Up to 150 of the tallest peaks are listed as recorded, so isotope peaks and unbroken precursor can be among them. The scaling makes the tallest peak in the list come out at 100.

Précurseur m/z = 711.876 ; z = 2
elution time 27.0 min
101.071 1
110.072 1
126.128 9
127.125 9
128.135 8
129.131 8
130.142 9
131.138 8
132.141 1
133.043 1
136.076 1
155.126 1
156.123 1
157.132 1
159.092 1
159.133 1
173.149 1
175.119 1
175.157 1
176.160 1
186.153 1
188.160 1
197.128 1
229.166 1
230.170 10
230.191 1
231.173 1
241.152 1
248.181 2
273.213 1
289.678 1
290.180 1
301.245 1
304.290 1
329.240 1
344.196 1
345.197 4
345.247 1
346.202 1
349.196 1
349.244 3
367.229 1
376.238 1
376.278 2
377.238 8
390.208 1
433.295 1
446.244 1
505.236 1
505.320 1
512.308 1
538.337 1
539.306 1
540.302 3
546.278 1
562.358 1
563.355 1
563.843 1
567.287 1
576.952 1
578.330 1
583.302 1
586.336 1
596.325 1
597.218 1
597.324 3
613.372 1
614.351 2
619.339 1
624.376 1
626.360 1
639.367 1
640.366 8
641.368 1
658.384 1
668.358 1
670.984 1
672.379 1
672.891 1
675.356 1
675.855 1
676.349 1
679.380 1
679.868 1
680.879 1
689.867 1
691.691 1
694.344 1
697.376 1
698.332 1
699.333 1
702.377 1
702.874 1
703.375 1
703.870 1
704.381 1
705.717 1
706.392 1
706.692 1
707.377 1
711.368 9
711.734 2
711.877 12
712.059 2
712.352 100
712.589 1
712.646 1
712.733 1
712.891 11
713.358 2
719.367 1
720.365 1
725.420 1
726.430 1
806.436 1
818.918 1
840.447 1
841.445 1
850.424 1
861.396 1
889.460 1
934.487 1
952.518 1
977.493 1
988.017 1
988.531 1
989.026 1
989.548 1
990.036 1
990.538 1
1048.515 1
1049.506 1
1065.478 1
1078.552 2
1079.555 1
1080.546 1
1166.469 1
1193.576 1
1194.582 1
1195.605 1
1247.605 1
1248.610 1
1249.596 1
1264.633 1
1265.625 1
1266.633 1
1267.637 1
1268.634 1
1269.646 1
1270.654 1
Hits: {"[TMT6plex]-N[Deamidated]THDYWK[TMT6plex]": "secure"}
Modified residues: a TMT 6/10/11-plex tag on the N-terminus, deamidation on N1 and a TMT 6/10/11-plex tag on K7
Monoisotopic mass: 1421.7345 Da
Backbone bonds with an ion: 6 of 6
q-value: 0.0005
Protein: inorganic diphosphatase (Ppa1, Q499R7)
Neutral mass: 1421.737 Da
Stretches of unproven order: none
Peak identities:
110.072,Imm-H
126.128,tag reporter
127.125,tag reporter
128.135,tag reporter
129.131,tag reporter
130.142,tag reporter
131.138,tag reporter
132.141,tag reporter iso1
136.076,Imm-Y
159.092,Imm-W
230.170,cleaved tag
231.173,cleaved tag iso1
345.197,b1
346.202,b1 iso1
376.278,y1
446.244,b2
562.358,y2
583.302,b3
698.332,b4
699.333,b4 iso1
702.874,precursor-H2O^2
703.375,precursor-H2O^2 iso1
711.877,precursor^2
725.420,y3
726.430,y3 iso1
840.447,y4
841.445,y4 iso1
861.396,b5
1078.552,y6
1079.555,y6 iso1

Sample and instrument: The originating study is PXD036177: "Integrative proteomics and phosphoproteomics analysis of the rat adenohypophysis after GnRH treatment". organism=Rattus norvegicus. Sample conditions: material: adenohypophysis; multiplexed conditions: negative control and GnRH (gonadorelin) treated. Enzymatic digestion was performed using trypsin. These are HCD spectra acquired on Q Exactive HF.